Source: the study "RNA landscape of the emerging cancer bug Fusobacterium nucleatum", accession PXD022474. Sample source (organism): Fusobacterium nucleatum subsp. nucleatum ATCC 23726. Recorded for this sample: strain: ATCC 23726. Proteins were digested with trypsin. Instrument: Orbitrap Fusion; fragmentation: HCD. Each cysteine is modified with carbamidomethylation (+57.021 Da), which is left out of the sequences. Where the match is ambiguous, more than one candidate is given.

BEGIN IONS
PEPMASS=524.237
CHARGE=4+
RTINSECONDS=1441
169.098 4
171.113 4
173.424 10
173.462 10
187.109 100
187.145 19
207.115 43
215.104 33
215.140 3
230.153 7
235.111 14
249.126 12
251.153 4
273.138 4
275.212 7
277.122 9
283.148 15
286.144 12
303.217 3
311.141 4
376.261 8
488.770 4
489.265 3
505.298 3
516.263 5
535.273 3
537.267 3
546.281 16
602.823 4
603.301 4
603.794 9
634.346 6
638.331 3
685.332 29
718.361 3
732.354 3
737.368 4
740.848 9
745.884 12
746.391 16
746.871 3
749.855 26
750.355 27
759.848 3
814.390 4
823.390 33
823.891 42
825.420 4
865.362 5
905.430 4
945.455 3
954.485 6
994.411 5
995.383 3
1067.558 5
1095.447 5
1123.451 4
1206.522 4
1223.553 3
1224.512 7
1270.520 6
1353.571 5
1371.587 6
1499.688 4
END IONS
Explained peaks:
275.212: y2 +KK
376.261: y3 +T
505.298: y4 +E
634.346: y5 +E
488.770: y8^2 +RGE
546.281: y9^2 +D
603.794: y10^2 +D
685.332: y11^2 +Y
749.855: y12^2 +E
823.390: y13^2 +F
215.104: b2 +DV
286.144: b3 +A
537.267: y9-H2O^2
740.848: y12-H2O^2
814.390: y13-H2O^2
187.109: a2
750.355: y12^2 13C
823.891: y13^2 13C
Top candidate: DVAYFEYDDRGEEETKK, probability 0.99
Monoisotopic mass: 2092.9225 Da
Intensity explained: 54%
Backbone bonds with an ion: 12 of 16
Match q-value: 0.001
Protein match: Aminotransferase (HMPREF0397_0747, D5RC12)
Protein positions: 221-237
Organism: Fusobacterium nucleatum
Neutral mass: 2092.919 Da